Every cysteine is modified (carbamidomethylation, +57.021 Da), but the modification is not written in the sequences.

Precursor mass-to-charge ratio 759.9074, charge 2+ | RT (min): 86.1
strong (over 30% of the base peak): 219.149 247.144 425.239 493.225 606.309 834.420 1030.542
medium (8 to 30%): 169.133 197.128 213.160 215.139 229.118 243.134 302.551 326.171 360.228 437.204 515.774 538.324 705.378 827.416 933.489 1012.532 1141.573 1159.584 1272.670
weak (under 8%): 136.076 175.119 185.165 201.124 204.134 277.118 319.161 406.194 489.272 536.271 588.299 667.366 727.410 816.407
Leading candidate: FVIEPVEVISSDGK 0.99
Formula: C69H111N15O23
Matched intensity: 93%
Backbone bonds with an ion: 11 of 13
From protein: phenylalanine--tRNA ligase (KK1_002997, A0A151SPI4)
Order taken from the database: F1-V2, G13-K14
Interpreted peaks: y2 at 204.134; y3 at 319.161; y4 at 406.194; y5 at 493.225; y6 at 606.309; y7 at 705.378; y8 at 834.420; y9 at 933.489; y10 at 1030.542; y10++ at 515.774; y11 at 1159.584; y12 at 1272.670; b2 at 247.144; b3 at 360.228; b4 at 489.272; y6-H2O at 588.299; y8-H2O at 816.407; y10-H2O at 1012.532; y11-H2O at 1141.573; a2 at 219.149; int(PV-CO) at 169.133; int(VI-CO) at 185.165; int(PV) at 197.128; int(IS) at 201.124; int(VI) at 213.160; int(IE-CO) at 215.139; int(VE) at 229.118; int(IE) at 243.134; int(EPV) at 326.171; int(PVEV) at 425.239; int(PVEVI) at 538.324

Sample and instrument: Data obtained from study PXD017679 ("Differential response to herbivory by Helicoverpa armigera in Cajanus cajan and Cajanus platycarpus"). Source organism: Cajanus cajan. Protein digestion was performed with trypsin. The experiment used Q Exactive HF as its mass spectrometer.